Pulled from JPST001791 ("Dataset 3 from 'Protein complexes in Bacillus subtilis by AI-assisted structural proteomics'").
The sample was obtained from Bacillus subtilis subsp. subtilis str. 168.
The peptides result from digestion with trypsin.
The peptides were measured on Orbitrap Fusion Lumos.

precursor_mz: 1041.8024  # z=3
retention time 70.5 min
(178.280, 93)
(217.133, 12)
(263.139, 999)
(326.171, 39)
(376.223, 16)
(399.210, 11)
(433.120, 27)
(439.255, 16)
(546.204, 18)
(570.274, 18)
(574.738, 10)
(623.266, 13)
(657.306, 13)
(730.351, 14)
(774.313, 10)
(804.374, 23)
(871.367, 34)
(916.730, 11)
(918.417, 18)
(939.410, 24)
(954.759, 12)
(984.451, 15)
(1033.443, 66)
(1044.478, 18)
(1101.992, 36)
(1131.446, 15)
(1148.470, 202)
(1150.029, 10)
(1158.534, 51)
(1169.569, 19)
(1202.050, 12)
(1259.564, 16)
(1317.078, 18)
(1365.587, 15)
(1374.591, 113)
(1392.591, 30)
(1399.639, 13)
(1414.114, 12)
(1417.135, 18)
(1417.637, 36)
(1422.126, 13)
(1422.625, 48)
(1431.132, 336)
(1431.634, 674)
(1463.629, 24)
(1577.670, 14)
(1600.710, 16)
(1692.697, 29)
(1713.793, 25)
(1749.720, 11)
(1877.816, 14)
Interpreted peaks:
263.14 → y2 +PF
376.22 → y3 +L
399.21 → b3 +RNQ
570.27 → b5 +GN
657.31 → b6 +S
804.37 → b7 +F
918.42 → b8 +N
1033.44 → b9 +D
1148.47 → b10 +D
574.74 → b10^2
623.27 → b11^2 +P
1392.59 → b12 +F
1463.63 → b13 +A
1577.67 → b14 +N
1692.70 → b15 +D
1749.72 → b16 +G
1877.82 → b17 +K
939.41 → b17^2
1044.48 → b19^2 +PI
1101.99 → b20^2 +D
1158.53 → b21^2 +I
1202.05 → b22^2 +S
1259.56 → b23^2 +D
1317.08 → b24^2 +D
1374.59 → b25^2 +D
1431.13 → b26^2 +L
1713.79 → y16-H2O
1131.45 → b10-NH3
1150.03 → b21-NH3^2
1365.59 → b25-H2O^2
1422.13 → b26-H2O^2
1422.63 → b26-NH3^2
326.17 → internal PID
433.12 → internal SDDD
439.26 → internal PIDI
1431.63 → b26^2 isotope
Assignment: RNQGNSFNDDPFANDGKPIDISDDDLPF - 0.99
Mass error: +0.0 ppm; Share of listed intensity explained: 90%; Protein match: Single-stranded DNA-binding protein A (ssbA, P37455); Position in protein: 145-172; Organism: Bacillus subtilis